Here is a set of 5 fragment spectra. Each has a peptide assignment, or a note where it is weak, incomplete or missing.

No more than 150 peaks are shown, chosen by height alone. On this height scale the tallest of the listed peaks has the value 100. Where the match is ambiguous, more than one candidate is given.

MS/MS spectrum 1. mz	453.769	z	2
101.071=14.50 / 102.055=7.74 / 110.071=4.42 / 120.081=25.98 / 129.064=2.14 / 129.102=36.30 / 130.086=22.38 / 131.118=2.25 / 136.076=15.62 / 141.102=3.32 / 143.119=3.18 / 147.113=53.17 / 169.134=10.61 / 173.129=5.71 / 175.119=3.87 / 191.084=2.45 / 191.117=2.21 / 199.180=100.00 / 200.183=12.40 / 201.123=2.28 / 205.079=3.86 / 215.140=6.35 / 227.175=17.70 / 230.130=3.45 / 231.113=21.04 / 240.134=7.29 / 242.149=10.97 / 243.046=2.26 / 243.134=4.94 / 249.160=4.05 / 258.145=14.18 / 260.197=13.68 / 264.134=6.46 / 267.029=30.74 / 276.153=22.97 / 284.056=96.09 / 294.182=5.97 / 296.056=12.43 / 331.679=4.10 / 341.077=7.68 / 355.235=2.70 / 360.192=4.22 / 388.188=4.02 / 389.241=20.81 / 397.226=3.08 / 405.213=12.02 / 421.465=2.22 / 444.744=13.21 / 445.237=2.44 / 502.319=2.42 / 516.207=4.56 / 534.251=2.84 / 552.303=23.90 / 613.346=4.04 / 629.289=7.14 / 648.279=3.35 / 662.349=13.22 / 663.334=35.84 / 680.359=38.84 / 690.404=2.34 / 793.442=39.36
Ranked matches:
- LLQYLEK (prob. 95%)
Modified residues: none
Ions assigned: 101.07 [imm Q], 102.06 [imm E], 129.10 [y_1-H2O], 130.09 [y_1-NH3], 136.08 [imm Y], 147.11 [y_1], 199.18 [a_2], 200.18 [a_2 iso1], 215.14 [int(LE-CO)], 227.18 [b_2], 242.15 [int(LQ)], 243.13 [int(LE)], 258.15 [y_2-H2O], 276.15 [y_2], 331.68 [y_5-H2O++], 355.24 [b_3], 389.24 [y_3], 397.23 [y_6++], 405.21 [int(LQY)], 552.30 [y_4], 662.35 [y_5-H2O], 663.33 [y_5-NH3], 680.36 [y_5], 793.44 [y_6]

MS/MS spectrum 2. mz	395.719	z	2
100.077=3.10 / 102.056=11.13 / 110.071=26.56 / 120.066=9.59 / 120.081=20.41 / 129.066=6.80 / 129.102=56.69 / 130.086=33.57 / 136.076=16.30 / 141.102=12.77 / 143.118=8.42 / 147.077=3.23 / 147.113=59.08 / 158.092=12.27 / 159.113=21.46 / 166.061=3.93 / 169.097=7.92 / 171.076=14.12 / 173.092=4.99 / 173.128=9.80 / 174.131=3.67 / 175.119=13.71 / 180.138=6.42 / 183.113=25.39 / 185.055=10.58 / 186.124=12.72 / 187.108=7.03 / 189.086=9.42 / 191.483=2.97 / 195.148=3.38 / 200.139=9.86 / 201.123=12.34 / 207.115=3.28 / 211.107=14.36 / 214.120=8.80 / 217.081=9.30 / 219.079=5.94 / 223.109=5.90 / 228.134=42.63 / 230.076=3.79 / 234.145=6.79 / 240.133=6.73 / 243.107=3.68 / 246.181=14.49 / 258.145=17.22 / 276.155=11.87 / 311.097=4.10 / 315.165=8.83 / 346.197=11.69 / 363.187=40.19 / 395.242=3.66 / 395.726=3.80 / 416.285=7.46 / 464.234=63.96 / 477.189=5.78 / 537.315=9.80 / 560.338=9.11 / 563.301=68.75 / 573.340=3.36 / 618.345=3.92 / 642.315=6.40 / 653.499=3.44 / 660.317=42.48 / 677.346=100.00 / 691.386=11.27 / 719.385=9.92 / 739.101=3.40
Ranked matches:
- INVTSEK (prob. 95%)
Modified residues: none
Ions assigned: 102.06 [imm E], 129.10 [y_1-H2O], 130.09 [y_1-NH3], 147.11 [y_1], 171.08 [int(TS-H2O)], 173.13 [int(VT-CO)], 183.11 [int(VT-H2O)], 186.12 [int(NV-CO)], 189.09 [int(TS)], 200.14 [a_2], 201.12 [int(VT)], 211.11 [b_2-NH3], 214.12 [int(NV)], 217.08 [int(SE)], 228.13 [b_2], 258.15 [y_2-H2O], 276.16 [y_2], 315.17 [int(NVT)], 363.19 [y_3], 464.23 [y_4], 563.30 [y_5], 660.32 [y_6-NH3], 677.35 [y_6]

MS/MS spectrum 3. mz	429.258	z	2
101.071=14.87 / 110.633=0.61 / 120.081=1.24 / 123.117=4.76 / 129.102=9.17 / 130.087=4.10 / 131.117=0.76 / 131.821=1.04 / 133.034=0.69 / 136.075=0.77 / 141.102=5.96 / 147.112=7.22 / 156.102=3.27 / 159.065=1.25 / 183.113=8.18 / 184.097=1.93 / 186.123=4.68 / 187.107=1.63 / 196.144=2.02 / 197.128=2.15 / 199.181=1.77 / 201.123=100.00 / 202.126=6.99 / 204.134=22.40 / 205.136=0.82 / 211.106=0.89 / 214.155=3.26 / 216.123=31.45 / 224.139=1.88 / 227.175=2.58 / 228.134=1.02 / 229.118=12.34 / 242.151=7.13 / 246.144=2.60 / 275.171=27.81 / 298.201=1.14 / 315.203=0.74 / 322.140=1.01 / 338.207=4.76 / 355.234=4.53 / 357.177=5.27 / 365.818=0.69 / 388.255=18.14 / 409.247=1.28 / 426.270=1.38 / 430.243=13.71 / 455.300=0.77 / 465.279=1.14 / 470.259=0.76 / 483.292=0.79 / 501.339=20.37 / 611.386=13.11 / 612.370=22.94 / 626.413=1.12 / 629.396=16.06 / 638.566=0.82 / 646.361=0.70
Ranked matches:
- DLQLLAGK (prob. 95%)
Modified residues: none
Ions assigned: 101.07 [imm Q], 129.10 [y_1-H2O], 130.09 [y_1-NH3], 147.11 [y_1], 186.12 [y_2-H2O], 187.11 [y_2-NH3], 199.18 [int(LL-CO)], 201.12 [a_2], 202.13 [a_2 iso1], 204.13 [y_2], 205.14 [y_2 iso1], 211.11 [b_2-H2O], 214.16 [int(LQ-CO)], 227.18 [int(LL)], 229.12 [b_2], 242.15 [int(LQ)], 275.17 [y_3], 315.20 [y_6++], 355.23 [int(LQL)], 357.18 [b_3], 388.26 [y_4], 426.27 [int(QLLA)], 470.26 [b_4], 501.34 [y_5], 612.37 [y_6-NH3], 629.40 [y_6]

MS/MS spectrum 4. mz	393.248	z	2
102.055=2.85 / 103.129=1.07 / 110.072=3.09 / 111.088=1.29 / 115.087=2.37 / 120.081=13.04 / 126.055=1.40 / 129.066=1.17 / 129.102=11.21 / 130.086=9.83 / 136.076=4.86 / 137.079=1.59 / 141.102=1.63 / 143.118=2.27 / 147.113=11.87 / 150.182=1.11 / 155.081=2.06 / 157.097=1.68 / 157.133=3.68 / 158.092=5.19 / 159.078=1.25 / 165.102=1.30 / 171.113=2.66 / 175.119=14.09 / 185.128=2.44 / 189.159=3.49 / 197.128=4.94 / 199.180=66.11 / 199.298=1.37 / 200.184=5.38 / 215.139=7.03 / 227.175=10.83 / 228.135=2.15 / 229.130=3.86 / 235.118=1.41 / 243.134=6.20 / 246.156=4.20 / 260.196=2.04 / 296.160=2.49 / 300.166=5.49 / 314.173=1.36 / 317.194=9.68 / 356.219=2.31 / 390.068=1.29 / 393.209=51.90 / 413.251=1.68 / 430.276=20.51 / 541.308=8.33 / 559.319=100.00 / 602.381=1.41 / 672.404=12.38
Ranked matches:
- LIEIAAR (prob. 55%)
- LLEIAAR (prob. 40%)
Ions assigned under the best match: 102.06 [imm E], 157.13 [int(IA-CO)], 158.09 [y_1-NH3], 175.12 [y_1], 185.13 [int(IA)], 199.18 [a_2], 200.18 [a_2 iso1], 215.14 [int(IE-CO)], 227.18 [b_2], 229.13 [y_2-NH3], 243.13 [int(IE)], 246.16 [y_2], 296.16 [int(EIA-H2O)], 300.17 [y_3-NH3], 314.17 [int(EIA)], 317.19 [y_3], 356.22 [b_3], 413.25 [y_4-NH3], 430.28 [y_4], 541.31 [y_5-H2O], 559.32 [y_5], 672.40 [y_6]

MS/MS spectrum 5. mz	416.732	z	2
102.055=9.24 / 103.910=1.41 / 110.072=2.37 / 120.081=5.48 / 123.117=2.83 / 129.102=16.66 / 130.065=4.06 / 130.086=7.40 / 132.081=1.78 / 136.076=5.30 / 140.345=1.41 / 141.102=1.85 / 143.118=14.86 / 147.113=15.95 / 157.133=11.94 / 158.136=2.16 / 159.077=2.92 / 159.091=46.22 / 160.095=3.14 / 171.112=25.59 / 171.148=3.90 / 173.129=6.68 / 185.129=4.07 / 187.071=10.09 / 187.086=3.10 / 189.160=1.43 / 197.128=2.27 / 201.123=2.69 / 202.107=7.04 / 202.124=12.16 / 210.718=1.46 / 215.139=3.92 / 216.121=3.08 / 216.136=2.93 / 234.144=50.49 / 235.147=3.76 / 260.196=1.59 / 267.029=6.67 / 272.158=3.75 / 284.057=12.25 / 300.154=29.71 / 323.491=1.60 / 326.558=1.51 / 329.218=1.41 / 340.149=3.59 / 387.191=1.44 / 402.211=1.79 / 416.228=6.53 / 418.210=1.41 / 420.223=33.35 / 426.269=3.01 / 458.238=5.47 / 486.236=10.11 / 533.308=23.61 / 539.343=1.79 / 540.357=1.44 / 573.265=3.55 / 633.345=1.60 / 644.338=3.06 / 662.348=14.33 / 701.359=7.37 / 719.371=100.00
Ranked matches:
- LGELWSK (prob. 95%)
Modified residues: none
Ions assigned: 102.06 [imm E], 129.10 [y_1-H2O], 130.09 [y_1-NH3], 143.12 [a_2], 147.11 [y_1], 159.08 [int(GE-CO)], 159.09 [imm W], 160.10 [imm W iso1], 171.11 [b_2], 187.07 [int(GE)], 216.14 [y_2-H2O], 234.14 [y_2], 235.15 [y_2 iso1], 272.16 [a_3], 300.15 [b_3], 402.21 [y_3-H2O], 420.22 [y_3], 486.24 [int(GELW)], 533.31 [y_4], 644.34 [y_5-H2O], 662.35 [y_5], 701.36 [y_6-H2O], 719.37 [y_6]

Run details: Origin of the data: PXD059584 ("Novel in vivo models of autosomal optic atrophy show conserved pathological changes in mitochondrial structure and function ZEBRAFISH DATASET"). Species sampled: Danio rerio. Sample details: material: larval heads. Peptides were generated by digestion with trypsin. Data acquired on Q Exactive. Processing: isotope clusters collapsed and converted to charge 1; other peaks left as measured.